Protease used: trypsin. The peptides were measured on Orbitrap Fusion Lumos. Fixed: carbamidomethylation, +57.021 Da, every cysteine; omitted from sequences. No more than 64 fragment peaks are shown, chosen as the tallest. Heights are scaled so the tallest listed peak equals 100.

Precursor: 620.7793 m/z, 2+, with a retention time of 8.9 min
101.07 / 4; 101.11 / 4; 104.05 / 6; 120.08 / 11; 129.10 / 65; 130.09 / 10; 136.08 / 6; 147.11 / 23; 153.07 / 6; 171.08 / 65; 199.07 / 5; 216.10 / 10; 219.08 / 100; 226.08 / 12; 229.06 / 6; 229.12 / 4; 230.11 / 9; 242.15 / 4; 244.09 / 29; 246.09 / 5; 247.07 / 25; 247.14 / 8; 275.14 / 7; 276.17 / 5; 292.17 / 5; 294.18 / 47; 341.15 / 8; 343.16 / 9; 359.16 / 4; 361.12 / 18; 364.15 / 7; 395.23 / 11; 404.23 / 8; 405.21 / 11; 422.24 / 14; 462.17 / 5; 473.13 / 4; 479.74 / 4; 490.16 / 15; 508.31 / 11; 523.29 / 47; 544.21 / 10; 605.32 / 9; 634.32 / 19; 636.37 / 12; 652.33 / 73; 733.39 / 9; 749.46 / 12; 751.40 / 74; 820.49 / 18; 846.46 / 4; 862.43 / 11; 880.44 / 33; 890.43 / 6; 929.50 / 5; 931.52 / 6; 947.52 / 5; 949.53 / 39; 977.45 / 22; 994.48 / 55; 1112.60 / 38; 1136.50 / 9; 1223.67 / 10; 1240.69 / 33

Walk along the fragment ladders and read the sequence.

A neutral mass of 1239.544 Da follows from the precursor at m/z 620.7793 with charge 2+.

The y ladder begins at 19.018 (water plus a proton) and is read from the C-terminus:
y1 147.11: +128.09 = K
y2 294.18: +147.07 = F
y3 422.24: +128.06 = Q
y4 523.29: +101.05 = T
y5 652.33: +129.04 = E
y6 751.40: +99.07 = V
y7 880.44: +129.04 = E
y8 994.48: +114.04 = N
MH+ - last y ion: 246.07 = a gap (could be D + M, in either order)

b series (read from the N-terminus; start 1.007, a proton):
b2 247.07: +246.06 = a gap (could be D + M, in either order)
b3 361.12: +114.05 = N
b4 490.16: +129.04 = E

Reading, N- to C-terminus: [246.06 Da]NEVETQFK (unresolved stretches are given as masses).

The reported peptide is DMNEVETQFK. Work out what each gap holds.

246.06 = DM (calculated 246.067)
Its calculated mass is 1239.544 Da, and the precursor gives 1239.544.

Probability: 0.99
Peak assignments: y1 at 147.11 | y2 at 294.18 | y3 at 422.24 | y4 at 523.29 | y5 at 652.33 | y6 at 751.40 | y7 at 880.44 | y8 at 994.48 | b2 at 247.07 | b3 at 361.12 | b4 at 490.16 | y1-H2O at 129.10 | y1-NH3 at 130.09 | y2-H2O at 276.17 | y3-H2O at 404.23 | y3-NH3 at 405.21 | y5-H2O at 634.32 | y6-H2O at 733.39 | y7-H2O at 862.43 | y8-NH3 at 977.45 | b2-H2O at 229.06 | b4-NH3 at 473.13 | a2 at 219.08 | a4 at 462.17 | internal NE-CO at 216.10 | internal NE-H2O at 226.08 | internal EV at 229.12 | internal TQ at 230.11 | internal NE at 244.09 | internal MN at 246.09 | internal ETQ-H2O at 341.15 | internal NEV at 343.16 | internal ETQ at 359.16 | Imm-Q at 101.07 | Imm-K at 101.11 | Imm-M at 104.05 | Imm-F at 120.08